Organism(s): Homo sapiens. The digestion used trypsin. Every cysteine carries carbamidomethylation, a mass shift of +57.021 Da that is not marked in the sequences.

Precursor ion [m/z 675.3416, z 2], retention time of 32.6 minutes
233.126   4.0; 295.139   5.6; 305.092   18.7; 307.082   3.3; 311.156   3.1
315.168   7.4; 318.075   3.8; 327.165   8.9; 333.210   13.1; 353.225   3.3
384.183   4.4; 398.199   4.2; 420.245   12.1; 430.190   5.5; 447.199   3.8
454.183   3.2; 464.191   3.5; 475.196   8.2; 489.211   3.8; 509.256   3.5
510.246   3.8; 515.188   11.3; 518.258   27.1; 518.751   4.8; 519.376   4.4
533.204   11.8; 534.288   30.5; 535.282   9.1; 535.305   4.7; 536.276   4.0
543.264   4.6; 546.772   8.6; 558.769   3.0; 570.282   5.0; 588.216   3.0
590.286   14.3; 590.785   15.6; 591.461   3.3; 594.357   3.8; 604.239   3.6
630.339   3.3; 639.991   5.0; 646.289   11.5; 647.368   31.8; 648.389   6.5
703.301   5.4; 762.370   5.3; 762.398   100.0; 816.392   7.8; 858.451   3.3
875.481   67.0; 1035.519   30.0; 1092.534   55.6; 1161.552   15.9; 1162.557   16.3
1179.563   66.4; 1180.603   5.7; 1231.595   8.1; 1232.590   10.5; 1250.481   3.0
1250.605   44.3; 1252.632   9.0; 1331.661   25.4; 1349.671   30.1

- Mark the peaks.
  333.210 is y3 +SVK | 420.245 is y4 +S | 534.288 is y5 +N | 647.368 is y6 +I | 762.398 is y7 +D | 875.481 is y8 +L | 1035.519 is y9 +C | 518.258 is y9^2 | 1092.534 is y10 +G | 546.772 is y10^2 | 1179.563 is y11 +S | 590.286 is y11^2 | 1250.605 is y12 +A | 315.168 is b4 | 475.196 is b5 +C | 703.301 is b7 +LD | 816.392 is b8 +I | 630.339 is y6-NH3 | 858.451 is y8-NH3 | 509.256 is y9-H2O^2 | 1161.552 is y11-H2O | 1232.590 is y12-H2O | 447.199 is a5 | 1349.671 is precursor | 305.092 is int SGC | 430.190 is int DINS | 590.785 is y11^2 iso1 | 1162.557 is y11-H2O iso1

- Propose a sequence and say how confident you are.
  VASGCLDINSSVK (confident)

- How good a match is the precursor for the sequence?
  Referenced to the computed m/z of 675.3401, the error is +2.2 ppm.

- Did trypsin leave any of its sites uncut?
  Missed cleavages: none.

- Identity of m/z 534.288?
  The peak at m/z 534.288 is y5: the last 5 residues (NSSVK), charge 1+.